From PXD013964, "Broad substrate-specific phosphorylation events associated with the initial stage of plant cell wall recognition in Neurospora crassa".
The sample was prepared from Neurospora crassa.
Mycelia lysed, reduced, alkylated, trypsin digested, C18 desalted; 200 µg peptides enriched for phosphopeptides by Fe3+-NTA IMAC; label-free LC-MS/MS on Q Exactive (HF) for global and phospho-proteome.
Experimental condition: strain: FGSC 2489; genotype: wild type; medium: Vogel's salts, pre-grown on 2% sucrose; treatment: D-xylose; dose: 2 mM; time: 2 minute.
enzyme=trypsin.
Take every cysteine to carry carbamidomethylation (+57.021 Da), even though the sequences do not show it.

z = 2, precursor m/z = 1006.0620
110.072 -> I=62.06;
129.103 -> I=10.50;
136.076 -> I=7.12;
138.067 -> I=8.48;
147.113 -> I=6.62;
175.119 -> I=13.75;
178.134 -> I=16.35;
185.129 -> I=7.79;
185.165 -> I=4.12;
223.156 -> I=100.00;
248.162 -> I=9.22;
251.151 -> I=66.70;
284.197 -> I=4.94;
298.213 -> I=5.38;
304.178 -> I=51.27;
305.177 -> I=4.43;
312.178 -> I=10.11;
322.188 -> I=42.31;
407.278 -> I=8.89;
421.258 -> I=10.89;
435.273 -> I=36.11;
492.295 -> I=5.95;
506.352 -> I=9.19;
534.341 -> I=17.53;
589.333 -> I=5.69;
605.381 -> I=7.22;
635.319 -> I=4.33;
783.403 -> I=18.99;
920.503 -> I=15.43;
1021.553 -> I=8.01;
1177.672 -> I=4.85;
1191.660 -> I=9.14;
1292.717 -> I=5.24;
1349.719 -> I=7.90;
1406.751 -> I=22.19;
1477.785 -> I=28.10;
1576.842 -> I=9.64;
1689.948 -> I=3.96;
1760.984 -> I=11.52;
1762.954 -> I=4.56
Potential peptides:
  HIALVAGGTGITPMYQLIR (very high)
Modified residues: none | Elemental formula: C91H151N25O24S | Monoisotopic mass: 2010.1085 Da | Error: +0.5 ppm | Explained intensity: 80% | Cleavages seen: 11 of 18 | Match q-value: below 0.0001 | Source protein: NADH-cytochrome b5 reductase 2 (mcr-1, Q7SFY2) | Measured neutral mass: 2010.109 Da | Order not fixed by the main ion series: H1-I2, G10-I11, P13-I18
Ion assignments:
110.072: Imm-H
136.076: Imm-Y
175.119: y1
185.129: int. IA
223.156: a2
251.151: b2
284.197: int. ALV
298.213: int. IAL
304.178: b3-H2O
322.188: b3
407.278: a4
435.273: b4
534.341: b5
605.381: b6
920.503: y7
1021.553: y8
1191.660: y10
1292.717: y11
1349.719: y12
1406.751: y13
1477.785: y14
1576.842: y15
1689.948: y16
1760.984: y17